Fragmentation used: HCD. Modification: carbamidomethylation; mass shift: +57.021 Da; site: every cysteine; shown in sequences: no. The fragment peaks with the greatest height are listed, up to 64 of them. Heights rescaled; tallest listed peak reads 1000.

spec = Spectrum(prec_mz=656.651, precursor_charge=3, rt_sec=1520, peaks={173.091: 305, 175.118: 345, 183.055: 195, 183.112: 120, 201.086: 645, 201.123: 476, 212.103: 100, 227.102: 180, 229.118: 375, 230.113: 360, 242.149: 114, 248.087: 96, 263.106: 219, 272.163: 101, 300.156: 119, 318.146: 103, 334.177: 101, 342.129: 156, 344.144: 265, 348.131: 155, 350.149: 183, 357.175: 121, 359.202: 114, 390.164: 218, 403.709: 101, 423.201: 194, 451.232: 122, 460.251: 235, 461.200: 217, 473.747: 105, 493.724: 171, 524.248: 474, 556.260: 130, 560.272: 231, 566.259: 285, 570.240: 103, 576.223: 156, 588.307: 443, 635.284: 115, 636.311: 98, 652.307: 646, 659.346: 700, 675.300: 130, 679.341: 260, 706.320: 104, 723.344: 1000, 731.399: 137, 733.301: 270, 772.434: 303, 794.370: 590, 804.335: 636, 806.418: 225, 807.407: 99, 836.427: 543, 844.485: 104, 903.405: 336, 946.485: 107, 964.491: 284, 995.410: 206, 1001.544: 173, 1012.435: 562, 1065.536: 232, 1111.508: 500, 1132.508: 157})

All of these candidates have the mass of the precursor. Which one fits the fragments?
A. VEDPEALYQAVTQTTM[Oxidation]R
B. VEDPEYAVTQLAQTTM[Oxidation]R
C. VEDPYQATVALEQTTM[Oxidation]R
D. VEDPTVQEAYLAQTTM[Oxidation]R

(B)
The matched b and y ions number 8 for A, 16 for B, 7 for C and 10 for D.

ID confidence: confident, 99%
Assignments: 723.344 -> y6+ | 659.346 -> y6-CH4SO+ | 652.307 -> y5+ | 804.335 -> b7+ | 836.427 -> y7+ | 201.123 -> a2+ | 524.248 -> y4+ | 588.307 -> y5-CH4SO+ | 229.118 -> b2+ | 230.113 -> int(TQ) | 175.118 -> y1+ | 903.405 -> b8+ | 772.434 -> y7-CH4SO+ | 964.491 -> y8+ | 733.301 -> b6+ | 344.144 -> b3+ | 460.251 -> y4-CH4SO+ | 1065.536 -> y9+ | 560.272 -> int(PEYAV) | 390.164 -> int(PEY) | 461.200 -> int(PEYA) | 423.201 -> y3+ | 227.102 -> int(PE) | 1132.508 -> b10+ | 342.129 -> int(EDP) | 635.284 -> y5-NH3+ | 242.149 -> int(QL) | 359.202 -> y3-CH4SO+ | 706.320 -> y6-NH3+ | 318.146 -> y5-NH3++ | 570.240 -> b5+ | 334.177 -> int(YAV) | 212.103 -> y3++